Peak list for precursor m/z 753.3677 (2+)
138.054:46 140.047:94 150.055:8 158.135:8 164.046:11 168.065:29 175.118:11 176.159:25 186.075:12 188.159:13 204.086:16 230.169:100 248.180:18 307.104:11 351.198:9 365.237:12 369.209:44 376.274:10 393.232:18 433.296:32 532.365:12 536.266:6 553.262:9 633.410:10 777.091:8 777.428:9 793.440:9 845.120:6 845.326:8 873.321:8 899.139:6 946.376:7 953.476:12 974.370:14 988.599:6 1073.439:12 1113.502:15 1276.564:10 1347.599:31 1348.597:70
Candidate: (tmt)-YC(cam)C(cam)C(cam)TVGK(tmt) - 99%
Elemental formula: C57[13C]8H106N14[15N]2O18S3
Theoretical neutral mass: 1504.7242 Da
Share of listed intensity explained: 36%
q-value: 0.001
From protein: Uncharacterized protein (NEMVEDRAFT_v1g112718, A7SBZ0)
Precursor neutral mass: 1504.721 Da
Peptide ends: one end was not made by the enzyme
Annotation: 230.169 -> tag ion; 365.237 -> a1; 376.274 -> y1; 393.232 -> b1; 433.296 -> y2; 532.365 -> y3; 553.262 -> b2; 633.410 -> y4; 793.440 -> y5; 845.326 -> a4; 873.321 -> b4; 946.376 -> a5; 953.476 -> y6; 974.370 -> b5; 1073.439 -> b6; 1113.502 -> y7

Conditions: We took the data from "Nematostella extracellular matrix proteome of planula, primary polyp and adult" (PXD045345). The sample material stems from Nematostella vectensis. Experimental condition: material: decellularized mesoglea (extracellular matrix). Peptides were produced with trypsin as the protease. Spectrometer: Q Exactive.